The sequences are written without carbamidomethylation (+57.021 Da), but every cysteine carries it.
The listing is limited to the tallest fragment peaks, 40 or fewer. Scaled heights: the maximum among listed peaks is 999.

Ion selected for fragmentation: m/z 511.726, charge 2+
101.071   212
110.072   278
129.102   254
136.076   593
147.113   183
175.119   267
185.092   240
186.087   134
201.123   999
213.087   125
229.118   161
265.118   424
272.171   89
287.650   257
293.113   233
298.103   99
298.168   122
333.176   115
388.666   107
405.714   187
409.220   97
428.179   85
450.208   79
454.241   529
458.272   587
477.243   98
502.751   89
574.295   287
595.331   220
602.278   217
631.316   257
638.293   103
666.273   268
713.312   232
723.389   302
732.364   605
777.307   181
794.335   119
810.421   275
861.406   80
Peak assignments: y1+ +K at 147.113 | y3+ +GE at 333.176 | y6+ +GM(ox)E at 666.273 | y7+ +Q at 794.335 | b2+ +DL at 229.118 | y1-H2O+ at 129.102 | y6-CH4SO+ at 602.278 | y7-NH3+ at 777.307 | y7-H2O++ at 388.666 | a2+ at 201.123 | imm Q at 101.071
Plausible peptides:
- DLQGM(ox)EGEK	firm, 99%
Modified residues: oxidation on M5; Formula: C40H67N11O18S; Calculated mass: 1021.4386 Da; Matched intensity: 29%; Bond coverage: 4 of 8; Organism: Mus musculus; Observed mass: 1021.437 Da
Apparently also in the isolation window: DPSGAHPSVR (2+, m/z 511.75): y1+ at 175.119 | b2+ at 213.087 | b5+ at 428.179 | y4+ at 458.272 | y5+ at 595.331 | y7+ at 723.389 | y8+ at 810.421

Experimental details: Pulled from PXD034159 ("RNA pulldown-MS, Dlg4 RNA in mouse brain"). The analysed material came from Mus musculus. Recorded for this sample: material: brain lysate; extract: RNA pulldown eluate (biotin elution). The protein sample was treated with trypsin for digestion. MS/MS acquired on Q Exactive HF.